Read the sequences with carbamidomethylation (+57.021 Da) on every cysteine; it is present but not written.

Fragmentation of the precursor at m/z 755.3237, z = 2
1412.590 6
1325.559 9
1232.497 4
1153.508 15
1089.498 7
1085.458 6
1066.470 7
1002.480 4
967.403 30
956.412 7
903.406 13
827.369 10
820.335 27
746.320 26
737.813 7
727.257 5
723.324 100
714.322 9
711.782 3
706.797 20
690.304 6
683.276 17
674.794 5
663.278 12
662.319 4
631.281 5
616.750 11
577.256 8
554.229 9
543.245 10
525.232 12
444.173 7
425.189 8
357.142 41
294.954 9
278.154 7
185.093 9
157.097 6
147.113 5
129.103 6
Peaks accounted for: 723.324 parent-CH4SO++ | 357.142 b4 | 967.403 y7 | 820.335 y6 | 746.320 parent-H2O++ | 706.797 y12++ | 683.276 y5 | 1153.508 y9 | 903.406 y7-CH4SO | 525.232 b6-H2O | 663.278 y11++ | 616.750 b11++ | 543.245 b6 | 827.369 b8 | 554.229 y4 | 1325.559 y11 | 185.093 b2 | 577.256 y9++ | 425.189 y3 | 1066.470 y8 | 278.154 y2 | 956.412 b9 | 444.173 b5 | 157.097 a2 | 1412.590 y12 | 690.304 b7 | 129.103 y1-H2O | 1085.458 b10 | 631.281 y11-CH4SO++ | 147.113 y1 | 674.794 y12-CH4SO++ | 662.319 a7 | 1232.497 b11 | 1002.480 y8-CH4SO
Likeliest peptide: PSGDSVFHEEM(ox)MK
ID confidence: 0.99
Modified residues: oxidation on M11; Error: +3.5 ppm; Protein: Tubby-related protein 3 (TULP3, O75386); Taxon: Homo sapiens; Observed mass: 1508.633 Da

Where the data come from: The sample was taken from Homo sapiens. Fragmentation method: HCD.